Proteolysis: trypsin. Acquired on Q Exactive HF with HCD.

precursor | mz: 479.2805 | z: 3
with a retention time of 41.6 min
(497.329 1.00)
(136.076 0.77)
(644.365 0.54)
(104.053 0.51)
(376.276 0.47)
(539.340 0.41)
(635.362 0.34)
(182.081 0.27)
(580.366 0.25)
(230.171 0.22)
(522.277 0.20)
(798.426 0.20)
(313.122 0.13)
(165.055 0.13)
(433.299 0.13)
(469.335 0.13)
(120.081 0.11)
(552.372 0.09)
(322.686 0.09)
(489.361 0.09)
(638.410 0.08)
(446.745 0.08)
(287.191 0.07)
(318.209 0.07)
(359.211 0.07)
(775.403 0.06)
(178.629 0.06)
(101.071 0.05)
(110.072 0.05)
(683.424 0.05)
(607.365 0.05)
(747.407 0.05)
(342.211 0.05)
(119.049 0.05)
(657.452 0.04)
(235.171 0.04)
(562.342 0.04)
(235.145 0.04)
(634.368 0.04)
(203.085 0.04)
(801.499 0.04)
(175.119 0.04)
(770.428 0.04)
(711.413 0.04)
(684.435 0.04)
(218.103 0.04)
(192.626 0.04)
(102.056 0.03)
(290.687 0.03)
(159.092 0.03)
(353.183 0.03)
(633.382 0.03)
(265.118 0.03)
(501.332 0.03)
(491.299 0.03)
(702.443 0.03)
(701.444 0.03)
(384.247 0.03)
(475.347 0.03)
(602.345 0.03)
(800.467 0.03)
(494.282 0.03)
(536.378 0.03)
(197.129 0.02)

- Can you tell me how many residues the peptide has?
  A total of 7 residues.

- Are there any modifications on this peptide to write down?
  Modified: yes (a TMT 6/10/11-plex tag on the N-terminus and a TMT 6/10/11-plex tag on K7).

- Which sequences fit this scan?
  (tmt)-EYLYVYK(tmt)
Certainty: 0.99

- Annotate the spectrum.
    102.056 imm E
  136.076 imm Y
  230.171 tag ion
  359.211 b1
  376.276 y1
  494.282 a2
  522.277 b2
  539.340 y2
  607.365 a3
  635.362 b3
  638.410 y3
  770.428 a4
  798.426 b4

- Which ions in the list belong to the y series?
  y1, y2 and y3.

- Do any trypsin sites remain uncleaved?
  There are none.

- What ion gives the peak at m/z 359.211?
  You are looking at b1 at m/z 359.211, which corresponds to the first residue (E), charge 1+.

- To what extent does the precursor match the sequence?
  Using the theoretical m/z of 479.2794, one obtains an error of +2.2 ppm.